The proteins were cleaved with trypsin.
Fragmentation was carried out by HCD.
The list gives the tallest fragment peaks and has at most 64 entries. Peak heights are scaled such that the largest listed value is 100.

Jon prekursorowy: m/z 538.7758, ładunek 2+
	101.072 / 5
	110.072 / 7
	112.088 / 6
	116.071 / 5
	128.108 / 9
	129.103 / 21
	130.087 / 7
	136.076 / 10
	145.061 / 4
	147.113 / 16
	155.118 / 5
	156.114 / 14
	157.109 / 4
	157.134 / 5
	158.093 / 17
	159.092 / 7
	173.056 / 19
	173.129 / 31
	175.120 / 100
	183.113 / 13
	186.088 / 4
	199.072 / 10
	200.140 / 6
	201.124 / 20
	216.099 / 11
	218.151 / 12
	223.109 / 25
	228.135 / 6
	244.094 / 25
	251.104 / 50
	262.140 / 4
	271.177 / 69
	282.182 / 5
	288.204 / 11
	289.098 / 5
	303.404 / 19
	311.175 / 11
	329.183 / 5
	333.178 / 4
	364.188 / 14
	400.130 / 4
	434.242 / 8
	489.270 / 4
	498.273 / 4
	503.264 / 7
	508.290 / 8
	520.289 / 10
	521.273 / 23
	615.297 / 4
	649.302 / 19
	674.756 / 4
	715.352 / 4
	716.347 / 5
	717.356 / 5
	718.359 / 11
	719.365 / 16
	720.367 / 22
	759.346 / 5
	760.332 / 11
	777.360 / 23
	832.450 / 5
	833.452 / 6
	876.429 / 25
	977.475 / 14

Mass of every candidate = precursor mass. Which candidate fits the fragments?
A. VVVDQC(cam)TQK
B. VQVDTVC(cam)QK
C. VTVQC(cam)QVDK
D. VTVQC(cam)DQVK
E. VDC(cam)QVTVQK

Chosen: C (VTVQC(cam)QVDK). Matched b and y ions per candidate: 2 for A, 3 for B, 9 for C, 7 for D and 2 for E.

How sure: very high, 99%
Peak assignments: 101.072 (Imm-Q), 129.103 (y(1)-H2O), 130.087 (y(1)-NH3), 147.113 (y(1)), 173.129 (a(2)), 183.113 (b(2)-H2O), 201.124 (b(2)), 262.140 (y(2)), 282.182 (b(3)-H2O), 311.175 (int TVQ-H2O), 329.183 (int TVQ), 489.270 (y(4)), 649.302 (y(5)), 716.347 (b(6)), 759.346 (y(6)-H2O), 760.332 (y(6)-NH3), 777.360 (y(6)), 876.429 (y(7)), 977.475 (y(8))